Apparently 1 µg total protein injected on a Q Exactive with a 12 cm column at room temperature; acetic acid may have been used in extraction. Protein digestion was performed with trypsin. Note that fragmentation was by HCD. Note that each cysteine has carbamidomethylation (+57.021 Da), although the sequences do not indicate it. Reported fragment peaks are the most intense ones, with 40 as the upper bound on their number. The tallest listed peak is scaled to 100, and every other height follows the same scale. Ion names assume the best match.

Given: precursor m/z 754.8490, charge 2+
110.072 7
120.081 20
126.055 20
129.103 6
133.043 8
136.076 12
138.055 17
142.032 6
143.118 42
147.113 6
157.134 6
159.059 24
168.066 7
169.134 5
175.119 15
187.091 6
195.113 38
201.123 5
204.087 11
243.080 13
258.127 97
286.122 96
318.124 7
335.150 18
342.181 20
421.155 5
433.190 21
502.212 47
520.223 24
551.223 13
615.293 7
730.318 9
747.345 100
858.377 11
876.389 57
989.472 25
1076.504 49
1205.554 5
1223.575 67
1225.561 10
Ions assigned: imm(F) 120.08; imm(C(cam)) 133.04; y1 175.12; internal-SI 201.12; a2 258.13; b2 286.12; y2-NH3 318.12; y2 335.15; b3 433.19; b4-H2O 502.21; b4 520.22; y4 551.22; b5-H2O 615.29; y6-NH3 730.32; y6 747.35; y7-H2O 858.38; y7 876.39; y8 989.47; y9 1076.50; y10-H2O 1205.55; y10 1223.58
Candidate: (+26)-VCFSIEPVSECR
Confidence: 0.90
Alternative assignments: none in contention
Theoretical neutral mass: 1507.6799 Da; Matched intensity: 73%; Backbone bonds with an ion: 8 of 11; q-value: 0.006; Residues the ladder does not order: V1-C2, P7-V8, S9-E10